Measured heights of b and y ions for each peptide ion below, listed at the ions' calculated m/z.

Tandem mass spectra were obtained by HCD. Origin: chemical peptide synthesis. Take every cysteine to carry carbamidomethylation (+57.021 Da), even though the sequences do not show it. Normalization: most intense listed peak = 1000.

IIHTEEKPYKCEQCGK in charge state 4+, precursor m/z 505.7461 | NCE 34
147.1128, 70 y1+;
204.1343, 110 y2+;
227.1754, 70 b2+;
364.1649, 160 y3+;
364.2343, 140 b3+;
390.5074, 180 y9+++;
391.1520, 40 y6++;
455.1995, 130 y7++;
465.2820, 40 b4+;
492.2235, 80 y4+;
519.2342, 10 y12+++;
536.7311, 140 y8++;
552.9167, 80 y13+++;
585.2575, 810 y9++;
594.3246, 60 b5+;
598.6030, 1000 y14+++;
606.2834, 10 b14+++;
621.2661, 110 y5+;
625.2906, 100 b15+++;
636.2977, 130 y15+++;
649.3050, 120 y10++;
713.8263, 80 y11++;
723.3672, 70 b6+;
778.3476, 130 y12++;
781.2968, 360 y6+;
828.8715, 410 y13++;
897.4009, 10 y14++;
909.3917, 180 y7+;
1072.4551, 90 y8+;
1169.5078, 170 y9+

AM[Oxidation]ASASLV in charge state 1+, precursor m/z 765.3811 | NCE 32
219.0798, 1000 b2+;
231.1703, 70 y2+;
290.1169, 580 b3+;
318.2024, 30 y3+;
377.1489, 420 b4+;
448.1860, 150 b5+;
535.2181, 150 b6+;
648.3021, 80 b7+

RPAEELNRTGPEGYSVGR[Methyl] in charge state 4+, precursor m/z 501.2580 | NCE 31
189.1346, 90 y1+;
216.6319, 10 y4++;
246.1561, 230 y2+;
325.1983, 20 b3+;
345.2245, 230 y3+;
432.2565, 610 y4+;
454.2408, 100 b4+;
483.7594, 20 b8++;
534.2833, 20 b9++;
559.9445, 160 y15+++;
562.7940, 450 b10++;
583.2834, 140 b5+;
595.3198, 70 y5+;
611.3204, 20 b11++;
652.3413, 170 y6+;
653.8286, 70 y12++;
675.8417, 410 b12++;
704.3524, 1000 b13++;
710.3706, 20 y13++;
774.8919, 20 y14++;
785.8840, 150 b14++;
829.4001, 50 b15++